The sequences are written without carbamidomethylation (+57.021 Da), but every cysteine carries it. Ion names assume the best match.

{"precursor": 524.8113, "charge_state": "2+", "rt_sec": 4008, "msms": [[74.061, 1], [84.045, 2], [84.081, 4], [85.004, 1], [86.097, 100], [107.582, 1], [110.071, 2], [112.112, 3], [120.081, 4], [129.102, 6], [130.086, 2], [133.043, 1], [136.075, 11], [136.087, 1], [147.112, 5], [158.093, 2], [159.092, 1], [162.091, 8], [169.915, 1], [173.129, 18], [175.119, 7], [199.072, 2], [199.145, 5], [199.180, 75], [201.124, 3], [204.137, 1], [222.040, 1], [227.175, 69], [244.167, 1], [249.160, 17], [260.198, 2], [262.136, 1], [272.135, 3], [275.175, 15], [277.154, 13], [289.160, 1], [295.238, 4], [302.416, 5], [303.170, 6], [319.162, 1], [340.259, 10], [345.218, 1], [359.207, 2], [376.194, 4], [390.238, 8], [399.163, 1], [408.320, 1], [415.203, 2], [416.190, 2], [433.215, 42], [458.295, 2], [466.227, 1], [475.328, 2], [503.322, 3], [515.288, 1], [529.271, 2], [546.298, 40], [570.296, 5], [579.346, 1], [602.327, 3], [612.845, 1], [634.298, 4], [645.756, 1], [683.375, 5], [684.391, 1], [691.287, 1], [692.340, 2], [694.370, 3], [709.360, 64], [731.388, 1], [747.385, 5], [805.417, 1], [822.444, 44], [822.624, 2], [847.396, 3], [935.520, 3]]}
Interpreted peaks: 84.081 imm K-NH3, 86.097 imm L/I, 129.102 y1-H2O, 130.086 y1-NH3, 136.075 imm Y, 147.112 y1, 199.180 a2, 227.175 b2, 249.160 int. LY-CO, 262.136 y2, 277.154 int. LY, 340.259 b3, 390.238 int. LLY, 475.328 a4, 503.322 b4, 529.271 y5-NH3, 546.298 y5, 692.340 y6-NH3, 709.360 y6, 805.417 y7-NH3, 822.444 y7, 935.520 y8
Likeliest peptide: ILLYRGADK
Confidence: 99%
PTMs: none
Explained intensity: 71%
Protein's organism: Homo sapiens

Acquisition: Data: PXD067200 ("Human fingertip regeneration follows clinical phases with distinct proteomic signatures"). This sample is of Homo sapiens origin. The proteins underwent trypsin digestion. Acquired on Q Exactive HF.